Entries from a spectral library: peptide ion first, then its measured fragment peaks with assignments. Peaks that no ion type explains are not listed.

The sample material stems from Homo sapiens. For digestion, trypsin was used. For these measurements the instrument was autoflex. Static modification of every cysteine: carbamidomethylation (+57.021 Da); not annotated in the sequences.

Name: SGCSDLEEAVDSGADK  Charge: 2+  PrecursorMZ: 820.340
[305.0920] 92 b3
[390.2015] 116 y4
[477.2271] 287 y5
[489.1392] 385 b5-H2O
[507.1498] 287 b5
[592.2514] 999 y6
[620.2329] 189 b6
[691.3210] 292 y7
[748.3148] 157 y14++
[749.2733] 393 b7
[762.3586] 527 y8
[811.3305] 171 prec-H2O++
[811.8279] 202 prec-NH3++
[878.3157] 122 b8
[891.4072] 367 y9
[949.3597] 242 b9
[1003.4398] 110 y10-NH3
[1020.4492] 572 y10
[1030.4160] 106 b10-H2O
[1048.4230] 109 b10
[1133.5260] 198 y11
[1248.5753] 92 y12
[1335.5997] 173 y13
Reliability: near certain

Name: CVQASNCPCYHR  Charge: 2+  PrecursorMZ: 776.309
[232.1109] 261 a2
[260.1064] 503 b2
[312.1773] 209 y2
[388.1591] 695 b3
[459.1978] 451 b4
[475.2327] 218 y3
[528.2241] 165 b5-H2O
[637.7601] 244 y10-H2O++
[638.2537] 531 y10-NH3++
[646.7626] 418 y10++
[647.2667] 594 y10++ M+1
[660.2764] 194 b6
[732.3202] 911 y5
[767.8039] 543 prec-NH3++
[768.3007] 718 prec-NH3++ M+1
[803.2806] 284 b7-NH3
[820.3049] 331 b7
[892.3513] 478 y6
[893.3524] 505 y6 M+1
[1006.3951] 889 y7
[1093.4286] 901 y8
[1164.4694] 999 y9
[1292.5259] 406 y10
[1293.5225] 494 y10 M+1
Reliability: near certain

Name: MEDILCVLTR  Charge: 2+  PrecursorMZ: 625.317
[233.0949] 217 a2
[376.1149] 367 b3
[389.2466] 168 y3
[648.3454] 716 y5
[761.4325] 999 y6
[874.5074] 772 y7
[989.5444] 715 y8
[1118.5919] 159 y9
Reliability: near certain